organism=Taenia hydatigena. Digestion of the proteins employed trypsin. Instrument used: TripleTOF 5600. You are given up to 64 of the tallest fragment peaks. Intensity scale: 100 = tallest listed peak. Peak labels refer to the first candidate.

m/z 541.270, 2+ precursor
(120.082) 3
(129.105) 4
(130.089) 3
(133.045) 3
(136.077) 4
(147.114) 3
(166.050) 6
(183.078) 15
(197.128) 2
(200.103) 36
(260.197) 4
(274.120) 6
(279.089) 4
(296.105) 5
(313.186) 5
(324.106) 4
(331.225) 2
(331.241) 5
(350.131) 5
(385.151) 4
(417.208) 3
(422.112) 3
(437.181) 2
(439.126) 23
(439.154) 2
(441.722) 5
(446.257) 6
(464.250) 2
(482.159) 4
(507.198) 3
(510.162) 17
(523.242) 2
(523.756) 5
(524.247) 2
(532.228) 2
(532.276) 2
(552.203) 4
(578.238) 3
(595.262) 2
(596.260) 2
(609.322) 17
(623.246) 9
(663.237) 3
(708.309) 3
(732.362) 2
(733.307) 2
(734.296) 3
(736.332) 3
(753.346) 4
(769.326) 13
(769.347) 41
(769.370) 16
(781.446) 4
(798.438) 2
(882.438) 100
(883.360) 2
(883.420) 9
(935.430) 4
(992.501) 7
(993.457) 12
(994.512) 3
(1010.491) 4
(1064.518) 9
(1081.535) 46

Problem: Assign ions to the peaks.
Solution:
ion	m/z
y1	147.11
y2	260.20
y4	446.26
y5	609.32
y6	769.35
y7	882.44
y7++	441.72
y8	1010.49
b2	200.10
b3	313.19
b8	935.43
y8-NH3	993.46
b2-NH3	183.08
precursor	1081.54
int(LC(+57.02))	274.12
int(LC(+57.02)Y)	437.18
int(C(+57.02)YD)	439.13
int(C(+57.02)YDA)	510.16
Y immonium	136.08

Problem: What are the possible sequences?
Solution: {"AQLC(+57.02)YDAIK": "near certain, 99%"}

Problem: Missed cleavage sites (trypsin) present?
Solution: No missed cleavages.

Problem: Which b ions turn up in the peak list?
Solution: b2, b3 and b8.

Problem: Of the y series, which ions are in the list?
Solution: y1, y2, y4, y5, y6, y7 and y8.

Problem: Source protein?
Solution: Annexin (TASK_LOCUS6160, A0A0R3W7B6, Taenia asiatica), residues 87 to 95.